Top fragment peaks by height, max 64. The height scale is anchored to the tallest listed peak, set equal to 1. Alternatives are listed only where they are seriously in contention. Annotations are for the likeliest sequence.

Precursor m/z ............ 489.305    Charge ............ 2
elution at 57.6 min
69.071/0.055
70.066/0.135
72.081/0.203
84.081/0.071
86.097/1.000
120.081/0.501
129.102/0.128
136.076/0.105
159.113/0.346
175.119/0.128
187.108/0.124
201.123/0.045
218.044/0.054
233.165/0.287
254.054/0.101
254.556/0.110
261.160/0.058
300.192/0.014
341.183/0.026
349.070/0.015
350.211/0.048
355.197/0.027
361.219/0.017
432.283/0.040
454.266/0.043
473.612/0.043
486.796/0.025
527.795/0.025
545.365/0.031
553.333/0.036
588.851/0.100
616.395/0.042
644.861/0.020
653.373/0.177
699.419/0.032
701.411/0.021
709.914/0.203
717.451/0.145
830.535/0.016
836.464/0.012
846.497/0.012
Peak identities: {"86.097": "imm. L/I", "120.081": "imm. F", "159.113": "int. SV-CO", "233.165": "a2", "72.081": "imm. V", "717.451": "y7", "129.102": "y1-H2O", "187.108": "int. SV", "84.081": "imm. K-NH3", "261.160": "b2", "201.123": "int. IS", "616.395": "y6", "432.283": "y4", "545.365": "y5", "830.535": "y8", "300.192": "y6-NH3++"}
Top candidate: FLTAISVVK
Confidence: 99%
Modifications: none | Elemental formula: C47H80N10O12 | Calculated mass: 976.5957 Da | Intensity explained: 66% | Backbone bonds with an ion: 5 of 8 | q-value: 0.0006 | Protein's organism: Mus musculus | Neutral mass: 976.595 Da | Order taken from the database: S6-K9

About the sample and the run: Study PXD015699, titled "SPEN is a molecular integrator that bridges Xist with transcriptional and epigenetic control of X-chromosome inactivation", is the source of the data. Organism: Mus musculus. Recorded for this sample: material: nuclear extract; extract: GFP-trap immunoprecipitate. Digested with trypsin. MS2 spectra: HCD, acquired on Q Exactive HF-X.